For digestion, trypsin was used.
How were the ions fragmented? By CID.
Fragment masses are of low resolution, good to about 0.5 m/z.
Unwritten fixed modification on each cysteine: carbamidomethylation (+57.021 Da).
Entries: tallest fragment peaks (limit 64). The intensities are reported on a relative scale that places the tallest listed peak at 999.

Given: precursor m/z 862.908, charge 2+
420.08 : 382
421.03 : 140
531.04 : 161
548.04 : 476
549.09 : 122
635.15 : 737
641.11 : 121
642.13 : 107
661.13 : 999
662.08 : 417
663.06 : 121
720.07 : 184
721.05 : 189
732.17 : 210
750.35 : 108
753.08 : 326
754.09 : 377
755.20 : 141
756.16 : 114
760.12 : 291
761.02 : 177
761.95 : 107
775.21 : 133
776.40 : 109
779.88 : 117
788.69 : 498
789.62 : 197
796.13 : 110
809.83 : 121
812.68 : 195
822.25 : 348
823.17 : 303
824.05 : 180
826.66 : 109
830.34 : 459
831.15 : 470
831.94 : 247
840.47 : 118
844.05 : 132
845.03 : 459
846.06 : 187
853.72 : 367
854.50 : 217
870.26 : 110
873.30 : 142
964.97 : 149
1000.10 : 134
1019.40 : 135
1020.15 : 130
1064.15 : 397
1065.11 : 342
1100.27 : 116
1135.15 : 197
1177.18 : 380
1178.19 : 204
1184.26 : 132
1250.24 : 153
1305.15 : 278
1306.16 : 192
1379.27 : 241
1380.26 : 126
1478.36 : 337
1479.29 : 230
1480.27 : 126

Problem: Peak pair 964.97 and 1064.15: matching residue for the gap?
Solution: The difference is 99.18, which corresponds to valine (V), residue mass 99.07.

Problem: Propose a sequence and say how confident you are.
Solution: VM[Oxidation]VEDDM[Oxidation]LVIQGESK (99%)

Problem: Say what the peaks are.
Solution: 420.08 (y4) | 548.04 (y5) | 661.13 (y6) | 760.12 (y7) | 873.30 (y8) | 1135.15 (y10) | 1250.24 (y11) | 1379.27 (y12) | 1478.36 (y13) | 964.97 (b8) | 1064.15 (b9) | 1177.18 (b10) | 1305.15 (b11) | 531.04 (y5-NH3) | 853.72 (precursor-H2O++) | 421.03 (y4 isotope) | 549.09 (y5 isotope) | 662.08 (y6 isotope) | 761.02 (y7 isotope) | 1178.19 (b10 isotope) | 1306.16 (b11 isotope) | 1380.26 (y12 isotope) | 1479.29 (y13 isotope)

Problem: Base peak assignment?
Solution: m/z 661.13 is y6: the last 6 residues (IQGESK), charge 1+.

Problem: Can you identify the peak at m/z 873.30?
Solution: m/z 873.30, ion y8, the last 8 residues (LVIQGESK), charge 1+.